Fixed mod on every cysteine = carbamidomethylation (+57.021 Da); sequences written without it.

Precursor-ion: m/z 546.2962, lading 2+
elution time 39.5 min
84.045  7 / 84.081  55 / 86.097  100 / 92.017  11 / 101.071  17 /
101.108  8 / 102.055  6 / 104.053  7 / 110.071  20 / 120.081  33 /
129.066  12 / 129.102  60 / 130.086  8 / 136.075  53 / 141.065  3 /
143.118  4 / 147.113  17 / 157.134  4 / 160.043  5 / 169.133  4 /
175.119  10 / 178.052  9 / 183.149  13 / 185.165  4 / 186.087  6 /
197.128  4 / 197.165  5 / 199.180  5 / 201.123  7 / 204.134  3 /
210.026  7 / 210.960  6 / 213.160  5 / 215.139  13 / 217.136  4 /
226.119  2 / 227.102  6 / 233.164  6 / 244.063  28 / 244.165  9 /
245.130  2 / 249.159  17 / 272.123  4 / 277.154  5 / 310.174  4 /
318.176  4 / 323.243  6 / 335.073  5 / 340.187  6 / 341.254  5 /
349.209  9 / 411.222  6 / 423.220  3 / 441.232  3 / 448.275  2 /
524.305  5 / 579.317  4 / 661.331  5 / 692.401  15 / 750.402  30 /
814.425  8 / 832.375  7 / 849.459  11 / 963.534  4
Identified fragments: 84.081 is immonium K-NH3, 86.097 is immonium L/I, 101.071 is a2, 101.108 is immonium K, 104.053 is immonium M, 129.066 is b2, 129.102 is y1-H2O, 130.086 is y1-NH3, 147.113 is y1, 272.123 is int(N[+0.9840]GV), 349.209 is y3, 448.275 is y4, 692.401 is y6
Candidate peptides:
  GAN[+0.9840]GVMIVTTK (65%)
Observed mass: 1090.578 Da

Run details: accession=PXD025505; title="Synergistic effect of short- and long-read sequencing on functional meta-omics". Protease: trypsin. MS instrument: Q Exactive HF.